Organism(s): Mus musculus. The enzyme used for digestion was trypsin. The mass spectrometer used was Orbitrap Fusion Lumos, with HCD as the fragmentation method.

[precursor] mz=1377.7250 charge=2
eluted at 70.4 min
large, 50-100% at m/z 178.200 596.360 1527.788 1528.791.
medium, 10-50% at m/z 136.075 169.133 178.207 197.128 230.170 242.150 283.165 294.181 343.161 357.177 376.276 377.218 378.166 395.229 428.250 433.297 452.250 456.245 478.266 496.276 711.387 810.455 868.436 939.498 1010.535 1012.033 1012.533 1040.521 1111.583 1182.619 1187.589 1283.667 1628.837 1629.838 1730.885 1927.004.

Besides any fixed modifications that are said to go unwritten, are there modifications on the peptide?
Yes. The peptide carries the following: a TMT 6/10/11-plex tag on K24.

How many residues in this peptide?
24 amino acid residues.

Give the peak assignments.
136.075 = imm Y, 169.133 = PV-CO internal, 197.128 = PV internal, 230.170 = whole tag, 242.150 = IAG internal, 294.181 = PPV internal, 357.177 = DIAG internal, 376.276 = y(1), 378.166 = VDY internal, 395.229 = PPVT internal, 428.250 = a(5), 433.297 = y(2), 456.245 = b(5), 496.276 = PPVTT internal, 596.360 = y(3), 711.387 = y(4), 810.455 = y(5), 939.498 = y(6), 1010.535 = y(7), 1012.033 = y(17) 2+, 1012.533 = y(17) 2+ iso1, 1111.583 = y(8), 1182.619 = y(9), 1283.667 = y(10), 1527.788 = y(12), 1528.791 = y(12) iso1, 1628.837 = y(13), 1629.838 = y(13) iso1

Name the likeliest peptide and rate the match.
VDIAGIYPPVTTPFTATAEVDYGK[TMT6plex]
Probability correct: 0.99
Other contenders: -